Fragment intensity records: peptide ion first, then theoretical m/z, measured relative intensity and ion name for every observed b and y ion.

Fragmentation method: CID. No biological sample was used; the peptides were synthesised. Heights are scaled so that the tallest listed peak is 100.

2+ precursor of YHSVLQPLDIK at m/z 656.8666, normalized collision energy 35
'260.197': 14 <y2>
'301.130': 58 <b2>
'375.224': 18 <y3>
'388.162': 8 <b3>
'469.758': 10 <b8^2+>
'487.230': 5 <b4>
'488.308': 3 <y4>
'506.806': 12 <y9^2+>
'527.272': 1 <b9^2+>
'575.335': 25 <y10^2+>
'583.814': 2 <b10^2+>
'585.361': 28 <y5>
'600.314': 14 <b5>
'713.419': 11 <y6>
'728.373': 21 <b6>
'825.425': 2 <b7>
'826.503': 26 <y7>
'925.572': 19 <y8>
'938.509': 3 <b8>
'1012.604': 100 <y9>
'1053.536': 27 <b9>
'1166.620': 5 <b10>

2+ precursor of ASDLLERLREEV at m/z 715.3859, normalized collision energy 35
'274.103': 3 <b3>
'387.187': 3 <b4>
'401.233': 10 <y6^2+>
'500.271': 3 <b5>
'522.296': 2 <y8^2+>
'527.804': 14 <b9^2+>
'532.273': 5 <y4>
'578.838': 100 <y9^2+>
'592.325': 16 <b10^2+>
'629.314': 3 <b6>
'636.351': 10 <y10^2+>
'645.357': 8 <y5>
'656.846': 30 <b11^2+>
'679.867': 3 <y11^2+>
'785.415': 8 <b7>
'801.458': 6 <y6>
'898.499': 5 <b8>

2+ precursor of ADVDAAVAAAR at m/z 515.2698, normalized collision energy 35
'175.119': 15 <y1>
'187.071': 4 <b2>
'244.153': 17 <y5^2+>
'246.156': 17 <y2>
'286.140': 9 <b3>
'317.193': 37 <y3>
'372.704': 6 <y8^2+>
'388.230': 65 <y4>
'401.167': 17 <b4>
'422.238': 20 <y9^2+>
'472.204': 30 <b5>
'479.751': 17 <y10^2+>
'487.299': 100 <y5>
'543.241': 33 <b6>
'558.336': 44 <y6>
'629.373': 24 <y7>
'642.309': 44 <b7>
'713.346': 41 <b8>
'744.400': 37 <y8>
'784.384': 19 <b9>
'843.468': 11 <y9>
'855.421': 15 <b10>

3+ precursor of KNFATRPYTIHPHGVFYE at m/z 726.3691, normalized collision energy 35
'311.124': 9 <y2>
'359.703': 2 <b6^2+>
'458.192': 4 <y3>
'489.761': 2 <b8^2+>
'562.298': 2 <b5>
'596.827': 4 <b10^2+>
'614.282': 4 <y5>
'665.357': 17 <b11^2+>
'681.828': 2 <y11^2+>
'713.883': 5 <b12^2+>
'718.399': 8 <b6>
'751.341': 3 <y6>
'782.413': 18 <b13^2+>
'810.923': 6 <b14^2+>
'848.394': 16 <y7>
'858.928': 4 <y14^2+>
'860.458': 21 <b15^2+>
'894.447': 9 <y15^2+>
'933.992': 51 <b16^2+>
'967.981': 16 <y16^2+>
'985.453': 3 <y8>
'1015.523': 28 <b17^2+>
'1025.002': 100 <y17^2+>
'1192.647': 2 <b10>
'1329.706': 1 <b11>

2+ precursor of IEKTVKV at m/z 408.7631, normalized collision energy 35
'118.086': 2 <y1>
'243.134': 43 <b2>
'246.181': 12 <y2>
'287.700': 10 <y5^2+>
'345.250': 4 <y3>
'350.224': 75 <b6^2+>
'352.221': 6 <y6^2+>
'371.229': 4 <b3>
'446.297': 22 <y4>
'472.277': 4 <b4>
'571.345': 18 <b5>
'574.392': 100 <y5>
'699.440': 12 <b6>
'703.435': 28 <y6>